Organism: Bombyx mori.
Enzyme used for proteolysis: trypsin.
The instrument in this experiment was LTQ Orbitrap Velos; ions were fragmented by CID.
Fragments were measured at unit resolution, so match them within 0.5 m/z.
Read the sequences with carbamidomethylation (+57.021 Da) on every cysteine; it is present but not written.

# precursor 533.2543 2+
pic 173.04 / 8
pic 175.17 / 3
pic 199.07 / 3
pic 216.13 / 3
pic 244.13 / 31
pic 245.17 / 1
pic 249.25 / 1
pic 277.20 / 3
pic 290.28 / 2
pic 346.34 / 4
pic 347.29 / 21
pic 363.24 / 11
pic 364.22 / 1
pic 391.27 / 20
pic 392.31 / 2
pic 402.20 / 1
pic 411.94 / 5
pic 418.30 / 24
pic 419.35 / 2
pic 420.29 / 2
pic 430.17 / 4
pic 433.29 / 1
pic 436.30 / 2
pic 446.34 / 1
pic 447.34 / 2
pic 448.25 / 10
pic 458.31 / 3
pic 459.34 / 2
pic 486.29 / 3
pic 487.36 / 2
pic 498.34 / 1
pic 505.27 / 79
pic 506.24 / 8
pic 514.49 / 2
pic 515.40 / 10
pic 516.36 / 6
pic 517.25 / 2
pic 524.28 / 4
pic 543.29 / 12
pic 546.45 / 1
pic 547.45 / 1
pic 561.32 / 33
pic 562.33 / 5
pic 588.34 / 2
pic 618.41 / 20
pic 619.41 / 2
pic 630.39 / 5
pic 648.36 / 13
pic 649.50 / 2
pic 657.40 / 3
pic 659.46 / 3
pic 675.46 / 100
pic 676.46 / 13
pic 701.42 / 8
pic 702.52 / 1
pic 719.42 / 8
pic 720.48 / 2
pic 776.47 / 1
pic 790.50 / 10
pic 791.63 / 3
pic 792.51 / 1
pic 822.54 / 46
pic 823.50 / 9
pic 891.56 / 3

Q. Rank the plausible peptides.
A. DGAFGLSAGDR
Match probability: 0.99

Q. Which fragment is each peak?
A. 173.04 [b2]; 175.17 [y1]; 216.13 [a3]; 244.13 [b3]; 290.28 [y2]; 347.29 [y3]; 363.24 [a4]; 391.27 [b4]; 392.31 [b4 isotope]; 411.94 [y8²⁺]; 418.30 [y4]; 419.35 [y4 isotope]; 430.17 [b5-H2O]; 447.34 [y9²⁺]; 448.25 [b5]; 505.27 [y5]; 506.24 [y5 isotope]; 524.28 [precursor-H2O²⁺]; 543.29 [b6-H2O]; 561.32 [b6]; 562.33 [b6 isotope]; 618.41 [y6]; 619.41 [y6 isotope]; 630.39 [b7-H2O]; 648.36 [b7]; 649.50 [b7 isotope]; 657.40 [y7-H2O]; 675.46 [y7]; 676.46 [y7 isotope]; 701.42 [b8-H2O]; 702.52 [b8-H2O isotope]; 719.42 [b8]; 720.48 [b8 isotope]; 776.47 [b9]; 822.54 [y8]; 823.50 [y8 isotope]; 891.56 [b10]